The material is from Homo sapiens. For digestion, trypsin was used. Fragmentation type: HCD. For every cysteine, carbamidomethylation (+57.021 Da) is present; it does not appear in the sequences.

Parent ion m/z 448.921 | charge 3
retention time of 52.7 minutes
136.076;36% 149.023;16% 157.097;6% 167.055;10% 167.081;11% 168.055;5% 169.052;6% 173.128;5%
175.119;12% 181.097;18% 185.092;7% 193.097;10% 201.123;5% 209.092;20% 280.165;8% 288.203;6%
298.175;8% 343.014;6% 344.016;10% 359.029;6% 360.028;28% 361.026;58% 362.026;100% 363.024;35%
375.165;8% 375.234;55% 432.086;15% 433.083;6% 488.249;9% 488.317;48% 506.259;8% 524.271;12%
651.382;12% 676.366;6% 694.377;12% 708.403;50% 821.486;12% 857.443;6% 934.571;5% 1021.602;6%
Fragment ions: y1 +R 175.12, y2 +L 288.20, y3 +S 375.23, y4 +L 488.32, y5 +Y 651.38, y6 +G 708.40, y7 +L 821.49, y8 +L 934.57, y9 +S 1021.60, b5 524.27, b7 +LG 694.38, b8 +Y 857.44, b2-H2O 209.09, b5-H2O 506.26, b7-H2O 676.37, int(PS-CO) 157.10, int(PS-H2O) 167.08, int(SL-CO) 173.13, int(PS) 185.09, int(SL) 201.12, int(PSL-H2O) 280.17, int(PSL) 298.18, immonium Y 136.08
Interpretation: EPPSLLGYLSLR, 99%
Theoretical neutral mass: 1343.7449 Da; Matched intensity: 51%; Bonds covered: 9 of 11; From protein: Zinc finger protein 219 (ZNF219, Q9P2Y4); Location: 374-385; Organism: Homo sapiens; Neutral mass: 1343.741 Da; Stretches of unproven order: E1-P3